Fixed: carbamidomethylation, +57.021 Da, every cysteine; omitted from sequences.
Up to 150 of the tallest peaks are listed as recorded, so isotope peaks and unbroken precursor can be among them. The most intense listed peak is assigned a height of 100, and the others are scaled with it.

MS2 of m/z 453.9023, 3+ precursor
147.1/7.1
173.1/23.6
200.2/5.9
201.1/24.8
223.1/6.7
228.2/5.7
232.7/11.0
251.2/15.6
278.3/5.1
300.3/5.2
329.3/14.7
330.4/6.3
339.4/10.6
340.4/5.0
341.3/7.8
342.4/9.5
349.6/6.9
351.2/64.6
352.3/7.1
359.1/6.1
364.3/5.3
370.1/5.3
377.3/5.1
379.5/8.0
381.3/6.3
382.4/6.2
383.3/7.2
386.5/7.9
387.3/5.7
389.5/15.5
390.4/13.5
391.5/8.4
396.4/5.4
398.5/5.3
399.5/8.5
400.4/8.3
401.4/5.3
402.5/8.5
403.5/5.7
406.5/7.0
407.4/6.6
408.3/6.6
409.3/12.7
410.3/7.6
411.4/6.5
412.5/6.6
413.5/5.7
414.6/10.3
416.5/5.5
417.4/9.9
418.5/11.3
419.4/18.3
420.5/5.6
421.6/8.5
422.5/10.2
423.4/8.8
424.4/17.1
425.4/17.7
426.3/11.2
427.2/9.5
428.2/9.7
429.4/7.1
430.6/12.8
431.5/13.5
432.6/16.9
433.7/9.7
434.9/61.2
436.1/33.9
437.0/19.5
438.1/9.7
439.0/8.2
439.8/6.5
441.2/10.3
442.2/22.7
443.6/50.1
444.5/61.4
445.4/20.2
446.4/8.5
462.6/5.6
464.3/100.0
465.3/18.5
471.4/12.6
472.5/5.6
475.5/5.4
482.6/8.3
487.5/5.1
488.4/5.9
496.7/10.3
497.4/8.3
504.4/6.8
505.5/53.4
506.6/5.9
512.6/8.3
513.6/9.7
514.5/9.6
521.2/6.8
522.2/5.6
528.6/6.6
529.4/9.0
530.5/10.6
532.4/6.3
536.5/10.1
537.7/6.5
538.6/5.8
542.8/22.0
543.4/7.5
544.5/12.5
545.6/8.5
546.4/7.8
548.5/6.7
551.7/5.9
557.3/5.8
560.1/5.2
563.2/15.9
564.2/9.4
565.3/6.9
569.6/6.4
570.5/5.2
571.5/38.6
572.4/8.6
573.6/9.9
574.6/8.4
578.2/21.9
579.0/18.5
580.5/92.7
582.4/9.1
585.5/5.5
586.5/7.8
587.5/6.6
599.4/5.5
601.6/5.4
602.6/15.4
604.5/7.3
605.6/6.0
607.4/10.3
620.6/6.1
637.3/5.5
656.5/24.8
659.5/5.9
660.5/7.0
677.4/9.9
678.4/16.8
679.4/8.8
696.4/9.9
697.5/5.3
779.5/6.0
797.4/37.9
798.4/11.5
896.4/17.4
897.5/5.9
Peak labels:
147.1  y1
173.1  a2
201.1  b2
339.4  y6 2+
342.4  b6 2+
351.2  y3
352.3  y3 M+1
399.5  b7 2+
464.3  y4
465.3  y4 M+1
471.4  y8 2+
505.5  b9 2+
580.5  y10 2+
582.4  b5
607.4  b11 2+
677.4  y6
797.4  b7
798.4  b7 M+1
896.4  b8
897.5  b8 M+1
Sequences that fit: {"SIAFYTNVLGM(ox)K": "99%"}
PTMs: oxidation on M11
Elemental formula: C62H98N14O18S
Monoisotopic mass: 1358.6904 Da
Intensity explained: 28%
Backbone bonds with an ion: 8 of 11
Neutral mass: 1358.685 Da
Order not shown by the fragments: S1-I2, A3-F4, G10-M11

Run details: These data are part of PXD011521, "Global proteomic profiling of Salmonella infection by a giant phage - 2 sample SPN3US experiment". Digestion enzyme: trypsin. Tandem mass spectra were obtained on LTQ Orbitrap Velos. MS2 resolution: low (0.5 m/z tolerance).